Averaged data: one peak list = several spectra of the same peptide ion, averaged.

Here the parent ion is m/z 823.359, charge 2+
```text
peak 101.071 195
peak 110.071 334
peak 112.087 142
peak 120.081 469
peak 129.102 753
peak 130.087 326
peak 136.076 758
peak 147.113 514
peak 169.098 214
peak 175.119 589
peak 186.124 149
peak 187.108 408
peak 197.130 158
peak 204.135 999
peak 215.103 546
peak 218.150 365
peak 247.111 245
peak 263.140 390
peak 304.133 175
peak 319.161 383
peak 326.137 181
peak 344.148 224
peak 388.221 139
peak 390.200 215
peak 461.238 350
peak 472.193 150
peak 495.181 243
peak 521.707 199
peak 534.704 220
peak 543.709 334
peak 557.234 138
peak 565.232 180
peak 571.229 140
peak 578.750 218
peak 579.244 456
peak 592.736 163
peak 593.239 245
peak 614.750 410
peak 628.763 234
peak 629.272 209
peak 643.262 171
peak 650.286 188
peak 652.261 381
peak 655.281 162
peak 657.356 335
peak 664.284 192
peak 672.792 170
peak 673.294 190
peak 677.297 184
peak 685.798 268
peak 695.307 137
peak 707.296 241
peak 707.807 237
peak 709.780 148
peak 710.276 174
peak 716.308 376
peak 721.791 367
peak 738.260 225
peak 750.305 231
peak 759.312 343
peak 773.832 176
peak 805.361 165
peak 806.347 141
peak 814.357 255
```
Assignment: VDSSGFQTEPVAADGK, carrying a potassium ion in place of a proton (+37.956 Da) at an undetermined site (confident)
From protein: Outer membrane protein assembly factor BamB (bamB, P77774) | Protein positions: 362-377
Ions assigned:
```text
peak 101.071 195 = immonium Q
peak 110.071 334 = n/a
peak 112.087 142 = n/a
peak 120.081 469 = immonium F
peak 129.102 753 = y1-18
peak 130.087 326 = y1-17
peak 136.076 758 = n/a
peak 147.113 514 = y1
peak 169.098 214 = n/a
peak 175.119 589 = n/a
peak 186.124 149 = y2-18
peak 187.108 408 = a2
peak 197.130 158 = n/a
peak 204.135 999 = y2
peak 215.103 546 = b2
peak 218.150 365 = n/a
peak 247.111 245 = n/a
peak 263.140 390 = n/a
peak 304.133 175 = n/a
peak 319.161 383 = y3
peak 326.137 181 = n/a
peak 344.148 224 = n/a
peak 388.221 139 = n/a
peak 390.200 215 = y4
peak 461.238 350 = y5
peak 472.193 150 = n/a
peak 495.181 243 = n/a
peak 521.707 199 = n/a
peak 534.704 220 = n/a
peak 543.709 334 = n/a
peak 557.234 138 = n/a
peak 565.232 180 = n/a
peak 571.229 140 = n/a
peak 578.750 218 = n/a
peak 579.244 456 = n/a
peak 592.736 163 = n/a
peak 593.239 245 = n/a
peak 614.750 410 = n/a
peak 628.763 234 = n/a
peak 629.272 209 = y12^2+
peak 643.262 171 = n/a
peak 650.286 188 = n/a
peak 652.261 381 = n/a
peak 655.281 162 = n/a
peak 657.356 335 = y7
peak 664.284 192 = y13-17^2+
peak 672.792 170 = y13^2+
peak 673.294 190 = y13^2+ iso1
peak 677.297 184 = n/a
peak 685.798 268 = n/a
peak 695.307 137 = n/a
peak 707.296 241 = y14-18^2+
peak 707.807 237 = y14-17^2+
peak 709.780 148 = n/a
peak 710.276 174 = n/a
peak 716.308 376 = y14^2+
peak 721.791 367 = n/a
peak 738.260 225 = n/a
peak 750.305 231 = n/a
peak 759.312 343 = n/a
peak 773.832 176 = y15^2+
peak 805.361 165 = n/a
peak 806.347 141 = y8-18
peak 814.357 255 = precursor-18^2+
```

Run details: Organism of origin: Escherichia coli. MS/MS fragmentation: HCD.